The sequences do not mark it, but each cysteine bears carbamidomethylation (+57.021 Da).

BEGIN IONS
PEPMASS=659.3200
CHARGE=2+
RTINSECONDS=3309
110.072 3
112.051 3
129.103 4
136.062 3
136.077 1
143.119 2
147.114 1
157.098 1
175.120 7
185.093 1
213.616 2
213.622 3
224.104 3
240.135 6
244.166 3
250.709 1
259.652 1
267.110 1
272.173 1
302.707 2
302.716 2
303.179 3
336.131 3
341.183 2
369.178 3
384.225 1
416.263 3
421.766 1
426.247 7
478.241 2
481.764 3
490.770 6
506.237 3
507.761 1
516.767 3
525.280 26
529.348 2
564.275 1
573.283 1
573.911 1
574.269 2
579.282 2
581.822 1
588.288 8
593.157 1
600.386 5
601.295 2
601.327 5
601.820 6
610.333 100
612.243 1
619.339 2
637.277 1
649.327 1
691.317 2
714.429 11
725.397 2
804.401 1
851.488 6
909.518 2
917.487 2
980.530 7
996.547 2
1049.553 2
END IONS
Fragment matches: y1 +R at 175.120; y2 +Q at 303.179; y3 +L at 416.263; y4 +L at 529.348; y5 +A at 600.386; y6 +N at 714.429; y7 +H at 851.488; y7++ at 426.247; y8 +E at 980.530; y8++ at 490.770; y9++ +S[Phospho] at 574.269; y8-H2O++ at 481.764; y9-H3PO4 at 1049.553; y9-H3PO4++ at 525.280; y10-H3PO4++ at 581.822; b3-H3PO4 at 240.135; b4-H3PO4 at 369.178; b5-H3PO4 at 506.237; b7-H3PO4 at 691.317; b8-H3PO4 at 804.401; b9-H3PO4 at 917.487; a2 at 143.119; parent-H3PO4++ at 610.333; internal-EH at 267.110; imm. H at 110.072
Match: GLS[Phospho]EHNALLQR
Est. probability: 99%
Theoretical neutral mass: 1316.6238 Da
Matched intensity: 71%
Cleavages seen: 9 of 10
Measured neutral mass: 1316.625 Da
Order taken from the database: G1-L2

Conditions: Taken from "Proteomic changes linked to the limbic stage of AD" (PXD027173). The material is from Homo sapiens. Digested with trypsin. Fragment spectra were generated by HCD and measured on Q Exactive HF.